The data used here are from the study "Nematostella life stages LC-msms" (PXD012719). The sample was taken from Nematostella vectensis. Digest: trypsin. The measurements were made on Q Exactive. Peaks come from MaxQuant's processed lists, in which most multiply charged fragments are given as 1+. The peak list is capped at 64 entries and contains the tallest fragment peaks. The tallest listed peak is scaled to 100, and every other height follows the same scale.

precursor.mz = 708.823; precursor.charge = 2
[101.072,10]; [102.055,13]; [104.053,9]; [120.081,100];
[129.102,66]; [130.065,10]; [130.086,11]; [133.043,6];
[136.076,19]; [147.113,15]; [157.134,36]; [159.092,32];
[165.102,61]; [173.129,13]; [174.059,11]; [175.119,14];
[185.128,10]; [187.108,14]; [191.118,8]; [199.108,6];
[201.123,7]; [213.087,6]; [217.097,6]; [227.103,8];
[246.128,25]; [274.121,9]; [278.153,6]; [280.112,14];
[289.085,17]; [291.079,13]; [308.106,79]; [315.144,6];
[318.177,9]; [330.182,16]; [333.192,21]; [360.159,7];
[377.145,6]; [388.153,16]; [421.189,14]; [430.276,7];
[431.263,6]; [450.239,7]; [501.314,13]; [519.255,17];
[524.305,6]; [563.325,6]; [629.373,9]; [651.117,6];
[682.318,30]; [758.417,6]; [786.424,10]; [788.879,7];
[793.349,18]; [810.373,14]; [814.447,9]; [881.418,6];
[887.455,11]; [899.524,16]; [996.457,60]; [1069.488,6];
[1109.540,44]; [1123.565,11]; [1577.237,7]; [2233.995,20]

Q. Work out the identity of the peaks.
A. y1 (147.113) | y2 (333.192) | y4 (519.255) | y5 (682.318) | y6 (810.373) | y7 (996.457) | y8 (1109.540) | b2 (308.106) | b3 (421.189) | y1-18 (129.102) | y1-17 (130.086) | y6-17 (793.349) | a2 (280.112) | int C(+57.02)I-28 (246.128) | int C(+57.02)I (274.121) | int WQ (315.144) | immonium Q (101.072) | immonium E (102.055) | immonium F (120.081) | immonium C(cam) (133.043) | immonium Y (136.076) | immonium W (159.092)

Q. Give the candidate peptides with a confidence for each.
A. FC(+57.02)IWQYGEWK, secure, 99%